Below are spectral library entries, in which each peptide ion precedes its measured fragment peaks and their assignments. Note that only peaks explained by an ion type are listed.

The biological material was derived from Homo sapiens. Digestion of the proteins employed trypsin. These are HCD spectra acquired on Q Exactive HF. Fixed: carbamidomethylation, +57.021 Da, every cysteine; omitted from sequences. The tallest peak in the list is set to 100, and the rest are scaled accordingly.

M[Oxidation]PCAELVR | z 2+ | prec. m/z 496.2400
133.0444 4 immonium C(cam)
158.0929 4 y1-NH3
175.1198 33 y1
181.0977 20 b2-CH4SO
217.1010 11 a2
245.0970 4 b2
258.0926 6 internal-PC
274.1884 11 y2
387.2730 31 y3
405.1262 4 b3
422.7216 34 y7 2+
464.2409 100 precursor-CH4SO 2+
487.2373 14 precursor-H2O 2+
498.3085 6 y4-H2O
516.3165 22 y4
587.3534 43 y5
654.2965 6 b6-CH4SO
747.3848 43 y6
844.4385 40 y7
Conf.: 99%

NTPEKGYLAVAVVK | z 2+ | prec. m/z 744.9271
129.1029 41 y1-H2O
130.0870 20 y1-NH3
136.0763 8 immonium Y
147.1134 39 y1
171.1131 5 internal-AV
188.1038 43 a2
199.1083 18 internal-TP
216.0988 29 b2
227.1034 38 internal-PE
228.1707 7 y2-H2O
246.1820 45 y2
345.2504 16 y3
355.1991 25 internal-PEK
412.2206 6 internal-PEKG
416.2878 18 y4
487.7493 10 b9 2+
515.3569 5 y5
524.3331 29 y10 2+
528.2814 6 b10-H2O 2+
537.2861 14 b10 2+
563.7994 6 b11-H2O 2+
572.8054 8 b11 2+
586.3958 11 y6
637.3820 100 y12 2+
687.9000 11 y13 2+
699.4792 12 y7
735.9232 22 precursor-H2O 2+
736.4184 33 precursor-NH3 2+
862.5441 11 y8
919.5647 53 y9
974.4987 15 b9
1047.6632 19 y10
1144.6073 19 b11
1176.7010 11 y11
1243.6792 8 b12
1273.7563 42 y12
Conf.: 99%